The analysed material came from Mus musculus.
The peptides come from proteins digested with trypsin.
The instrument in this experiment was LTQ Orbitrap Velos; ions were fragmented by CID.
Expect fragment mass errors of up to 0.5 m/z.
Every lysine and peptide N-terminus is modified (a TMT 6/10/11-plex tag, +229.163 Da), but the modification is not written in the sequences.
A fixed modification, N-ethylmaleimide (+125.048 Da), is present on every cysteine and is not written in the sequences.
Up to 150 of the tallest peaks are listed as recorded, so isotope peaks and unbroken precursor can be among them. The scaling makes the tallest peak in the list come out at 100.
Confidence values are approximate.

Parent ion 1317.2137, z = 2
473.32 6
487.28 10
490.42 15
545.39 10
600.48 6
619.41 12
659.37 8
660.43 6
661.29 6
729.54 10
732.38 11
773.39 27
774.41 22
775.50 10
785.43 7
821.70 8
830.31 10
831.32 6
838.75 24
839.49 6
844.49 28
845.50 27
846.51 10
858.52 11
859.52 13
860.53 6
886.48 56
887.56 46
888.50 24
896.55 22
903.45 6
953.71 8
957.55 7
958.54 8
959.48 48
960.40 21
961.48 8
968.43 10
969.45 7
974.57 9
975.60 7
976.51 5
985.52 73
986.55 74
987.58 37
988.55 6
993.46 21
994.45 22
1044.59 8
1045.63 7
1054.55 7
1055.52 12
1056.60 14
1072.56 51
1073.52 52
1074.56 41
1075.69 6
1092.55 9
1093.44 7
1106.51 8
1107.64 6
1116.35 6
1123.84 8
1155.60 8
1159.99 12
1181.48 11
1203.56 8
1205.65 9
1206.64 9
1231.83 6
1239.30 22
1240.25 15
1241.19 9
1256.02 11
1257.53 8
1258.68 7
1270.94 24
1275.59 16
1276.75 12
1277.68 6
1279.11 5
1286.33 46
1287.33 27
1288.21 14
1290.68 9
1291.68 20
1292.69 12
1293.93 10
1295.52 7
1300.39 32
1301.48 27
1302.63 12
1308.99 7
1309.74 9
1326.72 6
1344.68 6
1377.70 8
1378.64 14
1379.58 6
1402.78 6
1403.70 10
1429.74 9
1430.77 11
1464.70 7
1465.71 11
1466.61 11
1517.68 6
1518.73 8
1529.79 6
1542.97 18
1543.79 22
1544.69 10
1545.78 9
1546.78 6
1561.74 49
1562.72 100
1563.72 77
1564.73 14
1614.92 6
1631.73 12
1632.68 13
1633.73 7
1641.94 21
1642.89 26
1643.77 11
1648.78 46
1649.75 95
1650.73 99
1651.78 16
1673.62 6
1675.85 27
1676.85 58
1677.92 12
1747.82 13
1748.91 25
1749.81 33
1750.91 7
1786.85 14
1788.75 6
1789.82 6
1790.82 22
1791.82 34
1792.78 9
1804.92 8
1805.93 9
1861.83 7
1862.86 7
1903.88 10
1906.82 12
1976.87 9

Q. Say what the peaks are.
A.
m/z 985.52: b7
m/z 886.48: b6
m/z 1072.56: b8
m/z 1561.74: y12
m/z 1648.78: y13
m/z 773.39: b5
m/z 845.50: y5
m/z 1543.79: y12-H2O
m/z 490.42: y2
m/z 1747.82: y14
m/z 619.41: y3
m/z 1055.52: b8-NH3
m/z 732.38: y4
m/z 858.52: a6
m/z 1544.69: y12-H2O 13C
m/z 846.51: y5 13C
m/z 968.43: b7-NH3
m/z 545.39: b3
m/z 974.57: y6
m/z 1290.68: y9
m/z 659.37: b4
m/z 1377.70: y10
m/z 1044.59: a8
m/z 1464.70: y11
m/z 969.45: b7-NH3 13C
m/z 1054.55: b8-H2O
m/z 975.60: y6 13C
m/z 1789.82: b15 13C
m/z 1788.75: b15
m/z 473.32: y2-NH3
m/z 1326.72: b11-NH3

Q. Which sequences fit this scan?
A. AMLNNLVSPSSGQMELLENK [99%]

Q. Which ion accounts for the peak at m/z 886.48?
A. The peak at m/z 886.48 comes from b6, that is, the first 6 residues (AMLNNL), charge 1+.